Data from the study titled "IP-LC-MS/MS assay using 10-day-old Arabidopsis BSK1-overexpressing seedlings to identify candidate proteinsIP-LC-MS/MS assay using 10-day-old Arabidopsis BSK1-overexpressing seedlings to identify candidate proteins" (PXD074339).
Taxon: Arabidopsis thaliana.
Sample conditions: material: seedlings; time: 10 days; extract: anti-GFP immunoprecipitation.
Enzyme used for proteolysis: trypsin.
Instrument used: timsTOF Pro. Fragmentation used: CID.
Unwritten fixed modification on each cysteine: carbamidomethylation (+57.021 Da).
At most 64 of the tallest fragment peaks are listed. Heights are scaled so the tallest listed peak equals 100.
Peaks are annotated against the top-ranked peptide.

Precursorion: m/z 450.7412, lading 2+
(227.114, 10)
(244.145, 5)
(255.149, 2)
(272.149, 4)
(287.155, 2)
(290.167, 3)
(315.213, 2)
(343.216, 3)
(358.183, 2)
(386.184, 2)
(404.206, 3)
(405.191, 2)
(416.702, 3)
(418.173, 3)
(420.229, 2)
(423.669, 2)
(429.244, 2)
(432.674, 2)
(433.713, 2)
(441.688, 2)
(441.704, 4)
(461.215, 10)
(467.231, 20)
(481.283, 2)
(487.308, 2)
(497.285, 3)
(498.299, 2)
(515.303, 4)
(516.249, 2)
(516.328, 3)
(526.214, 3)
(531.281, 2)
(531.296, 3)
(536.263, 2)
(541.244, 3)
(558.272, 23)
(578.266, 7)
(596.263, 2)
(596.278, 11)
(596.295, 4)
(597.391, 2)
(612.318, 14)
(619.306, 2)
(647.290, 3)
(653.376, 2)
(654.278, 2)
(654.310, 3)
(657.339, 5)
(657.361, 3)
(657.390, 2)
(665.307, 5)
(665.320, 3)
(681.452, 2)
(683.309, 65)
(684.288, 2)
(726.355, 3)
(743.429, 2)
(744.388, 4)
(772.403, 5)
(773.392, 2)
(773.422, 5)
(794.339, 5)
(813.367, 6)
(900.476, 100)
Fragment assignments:
461.215  y5
558.272  y6
657.339  y7
244.145  b2
343.216  b3
497.285  b5
612.318  b6
726.355  b8
386.184  y4-H2O
541.244  y6-NH3
227.114  b2-NH3
315.213  a3
900.476  p
Match: SRVPGN(deam)GGR
Assignment confidence: 85%
Competing matches: none found
Modifications: deamidation on N6 | Formula: C35H61N15O13 | Monoisotopic mass: 899.4573 Da | Share of listed intensity explained: 43% | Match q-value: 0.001